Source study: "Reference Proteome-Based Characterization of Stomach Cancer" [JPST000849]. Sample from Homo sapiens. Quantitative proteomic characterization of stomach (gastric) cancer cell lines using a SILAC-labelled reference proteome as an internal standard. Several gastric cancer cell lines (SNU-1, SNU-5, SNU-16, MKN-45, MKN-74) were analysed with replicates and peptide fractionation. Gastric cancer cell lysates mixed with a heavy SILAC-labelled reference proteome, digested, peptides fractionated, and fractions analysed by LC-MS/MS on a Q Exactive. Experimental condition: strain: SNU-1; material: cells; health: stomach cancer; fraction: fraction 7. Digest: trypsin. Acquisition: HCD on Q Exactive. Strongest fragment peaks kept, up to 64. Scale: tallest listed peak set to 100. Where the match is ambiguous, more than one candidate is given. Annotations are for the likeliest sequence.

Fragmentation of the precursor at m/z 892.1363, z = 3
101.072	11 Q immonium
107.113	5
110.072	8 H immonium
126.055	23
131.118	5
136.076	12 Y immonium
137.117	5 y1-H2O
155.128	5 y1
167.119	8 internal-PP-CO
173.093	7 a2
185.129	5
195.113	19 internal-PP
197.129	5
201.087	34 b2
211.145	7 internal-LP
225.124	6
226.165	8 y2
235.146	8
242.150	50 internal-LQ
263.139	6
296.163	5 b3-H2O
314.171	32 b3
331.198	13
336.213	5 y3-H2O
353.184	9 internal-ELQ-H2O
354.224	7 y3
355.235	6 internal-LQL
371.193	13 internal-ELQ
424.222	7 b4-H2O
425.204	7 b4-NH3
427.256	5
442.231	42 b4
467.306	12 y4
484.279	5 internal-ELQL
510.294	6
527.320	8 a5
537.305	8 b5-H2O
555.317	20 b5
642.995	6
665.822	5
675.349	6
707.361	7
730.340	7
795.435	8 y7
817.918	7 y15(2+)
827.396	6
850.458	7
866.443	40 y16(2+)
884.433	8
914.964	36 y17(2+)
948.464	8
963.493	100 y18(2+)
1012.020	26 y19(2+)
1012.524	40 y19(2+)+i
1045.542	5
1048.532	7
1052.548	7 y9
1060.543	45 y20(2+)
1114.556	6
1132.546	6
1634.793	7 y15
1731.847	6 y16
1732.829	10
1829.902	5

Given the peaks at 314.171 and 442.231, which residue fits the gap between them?
A difference of 128.060 is observed; it matches glutamine (Q), residue mass 128.059.

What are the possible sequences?
AELQLPPPPPPGHYGAWAAQELQAK(+8.01)
P(correct): 0.99

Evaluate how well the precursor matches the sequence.
Since the calculated m/z is 892.1338, the error works out to +2.8 ppm.